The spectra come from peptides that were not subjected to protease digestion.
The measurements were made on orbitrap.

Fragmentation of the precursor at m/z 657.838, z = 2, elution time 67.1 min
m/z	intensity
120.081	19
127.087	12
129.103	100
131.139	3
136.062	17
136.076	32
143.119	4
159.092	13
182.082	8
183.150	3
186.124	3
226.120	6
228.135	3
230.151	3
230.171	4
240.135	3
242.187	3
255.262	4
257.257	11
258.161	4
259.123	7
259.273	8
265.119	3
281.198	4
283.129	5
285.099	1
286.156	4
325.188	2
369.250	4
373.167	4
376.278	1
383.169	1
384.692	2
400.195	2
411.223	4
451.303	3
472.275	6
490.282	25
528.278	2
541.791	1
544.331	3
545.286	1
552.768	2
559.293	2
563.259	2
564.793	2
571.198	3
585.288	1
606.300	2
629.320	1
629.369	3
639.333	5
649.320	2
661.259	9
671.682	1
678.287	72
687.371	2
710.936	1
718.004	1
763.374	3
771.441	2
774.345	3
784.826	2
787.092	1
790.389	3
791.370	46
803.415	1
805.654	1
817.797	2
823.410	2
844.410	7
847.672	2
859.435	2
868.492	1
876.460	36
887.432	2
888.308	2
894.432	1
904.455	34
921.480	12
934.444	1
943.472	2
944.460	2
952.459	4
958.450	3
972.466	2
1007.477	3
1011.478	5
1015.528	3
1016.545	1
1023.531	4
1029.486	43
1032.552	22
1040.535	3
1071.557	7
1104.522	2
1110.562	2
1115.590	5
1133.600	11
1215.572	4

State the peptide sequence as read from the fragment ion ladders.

For precursor m/z 657.838 and charge 2+: neutral mass 1313.661 Da.

Reading from the C-terminal end, the y series starts at water plus a proton (19.018):
y1 182.082: +163.064 = Y
y2 283.129: +101.047 = T
y3 411.223: +128.094 = K
From the last y ion up to MH+: 903.45 = unidentified residues

b series (read from the N-terminus; start 1.007, a proton):
b ion 400.195: +399.188 = unidentified residues
b ion 563.259: +163.064 = Y
b ion 678.287: +115.028 = D
b ion 791.370: +113.083 = L/I
b ion 904.455: +113.085 = L/I
b ion 1032.552: +128.097 = K
b ion 1133.600: +101.048 = T
Whole peptide (MH+, less water) minus the last b ion: 163.06 = Y

That gives <gap 399.188>YDLLKTY; these steps do not settle the rest. L stands for leucine or isoleucine, which have the same mass.

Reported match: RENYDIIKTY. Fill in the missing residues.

399.188 = REN (calculated 399.187)
Its calculated mass is 1313.662 Da, and the precursor gives 1313.661.

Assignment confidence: very strong
Identified fragments:
* 136.076 = immonium Y
* 182.082 = y1
* 265.119 = y2-18
* 283.129 = y2
* 383.169 = b3-17
* 400.195 = b3
* 411.223 = y3
* 563.259 = b4
* 649.320 = p-17^2
* 661.259 = b5-17
* 678.287 = b5
* 763.374 = a6
* 774.345 = b6-17
* 791.370 = b6
* 876.460 = a7
* 887.432 = b7-17
* 904.455 = b7
* 1015.528 = b8-17
* 1032.552 = b8
* 1115.590 = b9-18
* 1133.600 = b9